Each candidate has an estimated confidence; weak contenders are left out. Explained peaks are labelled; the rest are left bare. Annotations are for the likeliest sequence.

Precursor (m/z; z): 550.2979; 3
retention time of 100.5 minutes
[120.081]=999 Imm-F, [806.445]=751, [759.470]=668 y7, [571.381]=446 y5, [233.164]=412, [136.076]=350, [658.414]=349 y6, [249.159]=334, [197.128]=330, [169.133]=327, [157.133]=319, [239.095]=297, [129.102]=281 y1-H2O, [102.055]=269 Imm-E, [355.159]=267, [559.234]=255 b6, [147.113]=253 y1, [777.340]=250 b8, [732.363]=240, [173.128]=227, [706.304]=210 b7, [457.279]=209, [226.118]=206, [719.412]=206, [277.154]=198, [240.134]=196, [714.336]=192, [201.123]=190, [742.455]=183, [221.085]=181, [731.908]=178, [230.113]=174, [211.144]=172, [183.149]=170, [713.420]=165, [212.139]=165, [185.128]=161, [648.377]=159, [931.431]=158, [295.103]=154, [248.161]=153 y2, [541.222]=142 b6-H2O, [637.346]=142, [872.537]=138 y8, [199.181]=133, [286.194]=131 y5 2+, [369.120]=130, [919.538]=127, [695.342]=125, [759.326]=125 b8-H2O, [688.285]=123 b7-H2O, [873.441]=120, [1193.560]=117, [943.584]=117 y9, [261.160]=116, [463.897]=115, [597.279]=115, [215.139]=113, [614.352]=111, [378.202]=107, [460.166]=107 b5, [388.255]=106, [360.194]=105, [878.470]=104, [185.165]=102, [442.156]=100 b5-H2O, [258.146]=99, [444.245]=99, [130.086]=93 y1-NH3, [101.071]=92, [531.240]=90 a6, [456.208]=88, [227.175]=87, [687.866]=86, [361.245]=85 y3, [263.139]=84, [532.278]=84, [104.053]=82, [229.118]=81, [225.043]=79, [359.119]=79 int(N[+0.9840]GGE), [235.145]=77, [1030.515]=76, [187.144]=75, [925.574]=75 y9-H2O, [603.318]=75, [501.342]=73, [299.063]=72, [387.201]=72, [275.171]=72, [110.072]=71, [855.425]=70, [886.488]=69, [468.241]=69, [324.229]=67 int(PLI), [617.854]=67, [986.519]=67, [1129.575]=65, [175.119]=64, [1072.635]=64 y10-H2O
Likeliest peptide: TN[+0.9840]GGEVFALTSPLITK
Estimated confidence: probable
Close rivals: none
Modifications: deamidation on N2; Elemental formula: C74H121N17O25; Calculated monoisotopic mass: 1647.8720 Da; Matched intensity: 33%; Bonds covered: 10 of 15; Protein match: Tyrosine--tRNA ligase (tyrS, A0A414KYQ1); Protein positions: 212-227; Precursor neutral mass: 1647.872 Da

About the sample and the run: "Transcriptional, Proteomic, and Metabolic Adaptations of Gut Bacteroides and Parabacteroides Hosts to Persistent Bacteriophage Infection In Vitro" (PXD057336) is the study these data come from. Proteolytic enzyme: trypsin. The peptide ions were fragmented by HCD; the mass spectrometer was Orbitrap Exploris 480.